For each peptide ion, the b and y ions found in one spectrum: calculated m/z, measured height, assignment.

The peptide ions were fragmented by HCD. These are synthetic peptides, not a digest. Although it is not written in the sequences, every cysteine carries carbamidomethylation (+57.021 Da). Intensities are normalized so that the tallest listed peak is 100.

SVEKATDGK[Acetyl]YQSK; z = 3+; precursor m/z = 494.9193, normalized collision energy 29
147.11 18 y1
187.11 51 b2
234.14 41 y2
258.14 13 b5^2
263.14 4 y4^2
348.19 4 y5^2
362.20 20 y3
515.28 10 b5
525.27 98 y4
584.30 26 y10^2
616.33 5 b6
648.83 100 y11^2
695.37 10 y5
698.36 5 y12^2
731.36 17 b7
752.39 37 y6
788.38 11 b8
867.42 21 y7
958.48 4 b9
968.47 29 y8
1039.51 42 y9

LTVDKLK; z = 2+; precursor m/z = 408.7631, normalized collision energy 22
147.11 9 y1
215.14 85 b2
260.20 5 y2
301.70 11 y5^2
352.22 35 y6^2
388.29 12 y3
429.23 5 b4
503.32 23 y4
557.33 4 b5
602.39 100 y5
670.41 5 b6
703.43 54 y6

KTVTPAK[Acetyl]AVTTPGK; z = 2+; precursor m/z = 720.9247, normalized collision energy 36
147.11 13 y1
204.13 22 y2
230.15 6 b2
301.19 100 y3
329.22 5 b3
384.73 4 b7^2
402.23 13 y4
420.25 1 b8^2
430.27 9 b4
503.28 12 y5
506.30 9 y10^2
556.82 2 y11^2
602.35 9 y6
673.39 13 y7
768.46 6 b7
839.50 12 b8
843.49 6 y8
914.53 4 y9
938.57 6 b9
1011.58 43 y10
1039.61 3 b10
1112.63 12 y11
1140.66 4 b11
1211.70 8 y12
1294.74 1 b13
1312.75 5 y13

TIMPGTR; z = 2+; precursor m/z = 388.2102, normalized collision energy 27
175.12 4 y1
215.14 46 b2
215.62 12 y4^2
281.14 7 y5^2
333.19 4 y3
346.18 1 b3
430.24 93 y4
561.28 100 y5
674.37 3 y6

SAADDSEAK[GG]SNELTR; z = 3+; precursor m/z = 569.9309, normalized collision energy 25
159.08 33 b2
175.12 2 y1
230.11 7 b3
276.17 4 y2
316.67 1 y5^2
345.14 2 b4
389.25 5 y3
460.17 2 b5
481.26 6 y7^2
516.78 5 y8^2
518.29 6 y4
547.20 1 b6
581.30 2 y9^2
624.81 9 y10^2
632.34 6 y5
660.27 1 b12^2
676.24 1 b7
682.33 12 y11^2
719.37 25 y6
739.84 29 y12^2
747.28 2 b8
767.34 5 b14^2
775.36 100 y13^2
810.88 6 y14^2
961.51 6 y7
1032.54 6 y8

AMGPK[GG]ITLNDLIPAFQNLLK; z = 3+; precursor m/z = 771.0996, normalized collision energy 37
147.11 10 y1
187.14 9 y3^2
203.08 10 b2
260.11 5 b3
260.20 8 y2
373.28 3 y3
465.77 38 y8^2
487.32 12 y4
578.29 3 b10^2
599.30 9 b5
615.38 9 y5
712.38 17 b6
762.45 26 y6
813.43 7 b7
833.49 21 y7
926.51 6 b8
930.54 100 y8
1026.60 1 y17^2
1040.56 1 b9
1043.62 5 y9
1155.58 13 b10
1268.67 6 b11

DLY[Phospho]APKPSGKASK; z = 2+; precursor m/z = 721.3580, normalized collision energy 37
147.11 10 y1
229.12 37 b2
234.14 21 y2
305.18 15 y3
433.28 4 y4
450.27 4 y9^2
472.15 71 b3
485.79 3 y10^2
490.30 7 y5
543.19 13 b4
577.33 6 y6
607.30 14 y11^2
640.24 1 b5
663.84 6 y12^2
674.38 100 y7
802.48 11 y8
899.53 62 y9
970.57 27 y10
1137.53 3 b10
1208.57 1 b11
1213.60 7 y11

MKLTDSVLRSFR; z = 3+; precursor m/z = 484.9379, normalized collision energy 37
175.12 38 y1
260.14 4 b2
322.19 4 y2
373.23 5 b3
409.22 6 y3
432.76 56 y7^2
490.27 6 y8^2
540.79 44 y9^2
597.34 100 y10^2
661.38 36 y11^2
864.51 2 y7

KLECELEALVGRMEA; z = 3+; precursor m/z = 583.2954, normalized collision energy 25
219.10 1 y2
330.65 2 b5^2
331.67 22 y6^2
350.14 1 y3
371.23 2 b3
387.20 3 b6^2
388.21 11 y7^2
423.73 4 y8^2
451.72 15 b7^2
487.24 35 b8^2
488.25 3 y9^2
506.24 4 y4
531.26 2 b4
543.78 18 b9^2
544.79 2 y10^2
563.26 100 y5
593.31 5 b10^2
660.30 12 b5
662.33 82 y6
699.87 5 b12^2
765.39 6 b13^2
773.39 11 b6
775.41 19 y7
829.92 13 b14^2
846.45 12 y8
902.43 21 b7
973.47 49 b8
975.49 6 y9
1086.55 23 b9

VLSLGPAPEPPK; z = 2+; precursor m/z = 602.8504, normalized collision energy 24
147.11 1 y1
213.16 45 b2
244.17 3 y2
300.19 27 b3
341.22 33 y3
368.21 7 y7^2
396.72 12 y8^2
413.28 5 b4
453.26 3 y9^2
470.30 14 b5
496.77 21 y10^2
553.32 8 y11^2
567.31 12 y5
638.39 4 b7
735.40 75 y7
792.43 100 y8
864.48 12 b9
905.51 22 y9
992.54 96 y10
1105.63 3 y11

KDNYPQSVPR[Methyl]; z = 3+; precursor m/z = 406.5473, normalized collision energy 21
143.60 3 y2^2
189.13 6 y1
244.13 2 b2
286.19 58 y2
309.65 8 b5^2
349.20 25 y6^2
358.17 8 b3
373.68 9 b6^2
385.26 15 y3
417.19 7 b7^2
472.29 100 y4
521.24 64 b4
600.35 15 y5
618.29 18 b5
697.40 2 y6
746.35 9 b6
833.38 8 b7

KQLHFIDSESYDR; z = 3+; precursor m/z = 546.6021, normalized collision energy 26
175.12 11 y1
254.16 8 b4^2
290.15 4 y2
327.69 32 b5^2
378.66 1 y6^2
384.23 27 b6^2
441.75 35 b7^2
453.21 12 y3
485.26 12 b8^2
492.72 3 y8^2
507.30 42 b4
540.24 53 y4
549.78 13 b9^2
566.25 3 y9^2
593.30 5 b10^2
634.78 13 y10^2
654.37 28 b5
669.28 22 y5
691.32 7 y11^2
732.34 4 b12^2
755.35 13 y12^2
756.32 45 y6
767.46 4 b6
871.34 100 y7
882.48 5 b7
984.43 21 y8
1131.50 6 y9